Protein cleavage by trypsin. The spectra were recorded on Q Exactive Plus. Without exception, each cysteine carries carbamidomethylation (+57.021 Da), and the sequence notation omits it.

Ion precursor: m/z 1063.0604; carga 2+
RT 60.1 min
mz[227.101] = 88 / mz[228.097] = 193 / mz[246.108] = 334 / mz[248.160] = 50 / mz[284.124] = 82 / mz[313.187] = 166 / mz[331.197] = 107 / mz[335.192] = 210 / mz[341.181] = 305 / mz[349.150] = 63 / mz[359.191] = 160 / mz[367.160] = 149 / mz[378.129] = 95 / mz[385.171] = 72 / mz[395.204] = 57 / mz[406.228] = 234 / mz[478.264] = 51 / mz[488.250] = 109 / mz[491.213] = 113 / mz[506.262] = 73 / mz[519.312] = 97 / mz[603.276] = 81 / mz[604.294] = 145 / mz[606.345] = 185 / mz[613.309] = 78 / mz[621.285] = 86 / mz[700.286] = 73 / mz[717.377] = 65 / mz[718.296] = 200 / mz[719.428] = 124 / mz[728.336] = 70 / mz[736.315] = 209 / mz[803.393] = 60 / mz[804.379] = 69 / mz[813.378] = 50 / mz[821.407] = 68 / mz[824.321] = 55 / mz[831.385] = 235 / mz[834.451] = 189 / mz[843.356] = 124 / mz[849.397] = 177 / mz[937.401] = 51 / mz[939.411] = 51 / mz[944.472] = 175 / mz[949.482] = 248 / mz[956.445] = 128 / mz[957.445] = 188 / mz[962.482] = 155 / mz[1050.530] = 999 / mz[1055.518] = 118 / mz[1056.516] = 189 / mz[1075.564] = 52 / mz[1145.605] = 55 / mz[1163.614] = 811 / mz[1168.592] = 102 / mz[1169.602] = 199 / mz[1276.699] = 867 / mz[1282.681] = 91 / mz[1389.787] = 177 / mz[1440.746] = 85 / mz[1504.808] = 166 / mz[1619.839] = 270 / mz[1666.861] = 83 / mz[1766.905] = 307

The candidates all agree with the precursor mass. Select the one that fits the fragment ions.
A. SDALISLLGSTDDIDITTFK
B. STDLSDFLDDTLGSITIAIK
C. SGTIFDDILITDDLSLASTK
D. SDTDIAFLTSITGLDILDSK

C; SGTIFDDILITDDLSLASTK. Matched b and y ion counts: 1 for A, 0 for B, 23 for C and 0 for D.

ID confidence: 90%
What each peak is: 228.097 (b3-H2O) | 246.108 (b3) | 248.160 (y2) | 331.197 (a4) | 335.192 (y3) | 341.181 (b4-H2O) | 359.191 (b4) | 378.129 (internal-FDD) | 406.228 (y4) | 478.264 (a5) | 488.250 (b5-H2O) | 491.213 (internal-IFDD) | 506.262 (b5) | 519.312 (y5) | 603.276 (b6-H2O) | 606.345 (y6) | 621.285 (b6) | 718.296 (b7-H2O) | 719.428 (y7) | 736.315 (b7) | 821.407 (a8) | 831.385 (b8-H2O) | 834.451 (y8) | 849.397 (b8) | 944.472 (b9-H2O) | 949.482 (y9) | 962.482 (b9) | 1050.530 (y10) | 1075.564 (b10) | 1145.605 (y11-H2O) | 1163.614 (y11) | 1276.699 (y12) | 1389.787 (y13) | 1504.808 (y14) | 1619.839 (y15) | 1766.905 (y16)